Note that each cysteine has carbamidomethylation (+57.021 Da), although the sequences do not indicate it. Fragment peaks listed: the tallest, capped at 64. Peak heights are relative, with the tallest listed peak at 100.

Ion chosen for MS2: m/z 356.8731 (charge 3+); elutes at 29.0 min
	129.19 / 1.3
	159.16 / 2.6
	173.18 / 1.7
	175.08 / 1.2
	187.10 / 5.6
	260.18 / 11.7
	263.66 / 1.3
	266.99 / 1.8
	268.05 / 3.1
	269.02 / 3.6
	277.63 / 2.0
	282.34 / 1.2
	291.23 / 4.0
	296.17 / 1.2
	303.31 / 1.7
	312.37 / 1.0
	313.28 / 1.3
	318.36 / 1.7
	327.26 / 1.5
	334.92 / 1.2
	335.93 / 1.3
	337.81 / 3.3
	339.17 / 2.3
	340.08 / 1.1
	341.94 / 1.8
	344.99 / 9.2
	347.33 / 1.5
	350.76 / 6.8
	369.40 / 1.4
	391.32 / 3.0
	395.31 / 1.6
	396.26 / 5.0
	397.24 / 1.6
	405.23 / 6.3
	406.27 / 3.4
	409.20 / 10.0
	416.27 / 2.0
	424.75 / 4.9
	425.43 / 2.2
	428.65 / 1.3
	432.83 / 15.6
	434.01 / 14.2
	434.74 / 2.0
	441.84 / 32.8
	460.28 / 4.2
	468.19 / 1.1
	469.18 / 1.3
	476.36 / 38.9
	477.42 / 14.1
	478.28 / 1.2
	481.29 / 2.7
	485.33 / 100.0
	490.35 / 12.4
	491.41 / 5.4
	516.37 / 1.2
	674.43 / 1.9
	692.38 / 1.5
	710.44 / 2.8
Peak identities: [(260.18, "y2"), (460.28, "y4"), (337.81, "y6++"), (441.84, "y8++"), (485.33, "y9++"), (187.10, "b2"), (405.23, "b8++"), (432.83, "y8-H2O++"), (476.36, "y9-H2O++"), (159.16, "a2")]
Proposed sequence: VSAHTLAELK (99%)
Elemental formula: C47H81N13O15
Theoretical neutral mass: 1067.5975 Da
Precursor error: -0.0 ppm
Cleavages seen: 5 of 9
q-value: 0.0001
Residues the ladder does not order: A3-H4, T5-L6, A7-E8, L9-K10

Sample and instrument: The sample analysed here came from Staphylococcus aureus subsp. aureus str. Newman. Conditions of this sample: strain: Newman; material: cells; medium: chemically defined medium without methionine; treatment: methionine addition after methionine deprivation; dose: 10 mM methionine; time: 240 min after methionine addition; method: Orbitrap Elite, label-free. The digest was prepared with trypsin. Ions fragmented via CID. Fragments were measured at unit resolution, so match them within 0.5 m/z.